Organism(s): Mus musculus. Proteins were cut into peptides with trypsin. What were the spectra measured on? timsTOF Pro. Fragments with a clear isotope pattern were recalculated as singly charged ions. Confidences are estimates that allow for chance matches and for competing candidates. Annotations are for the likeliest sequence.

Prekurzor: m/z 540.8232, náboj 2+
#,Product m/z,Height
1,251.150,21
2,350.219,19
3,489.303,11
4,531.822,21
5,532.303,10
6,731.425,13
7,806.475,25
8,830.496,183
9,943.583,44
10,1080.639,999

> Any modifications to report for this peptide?
Yes, as follows: hydroxyisobutyrylation on K6.

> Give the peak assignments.
489.30 = y3 +K(hib)QK, 731.43 = y5 +EI, 830.50 = y6 +V, 943.58 = y7 +L, 251.15 = b2 +HL, 350.22 = b3 +V, 806.48 = b6 +EIK(hib), 531.82 = prec-H2O^2, 1080.64 = prec

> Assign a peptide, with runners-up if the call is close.
- HLVEIK(hib)QK 90%

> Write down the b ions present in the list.
b2, b3 and b6.

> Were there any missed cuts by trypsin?
Count: 0.

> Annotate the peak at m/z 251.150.
m/z 251.150 is due to b2, that is, the first 2 residues (HL), charge 1+.

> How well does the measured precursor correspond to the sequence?
Calculated m/z: 540.8242; error: -1.9 ppm.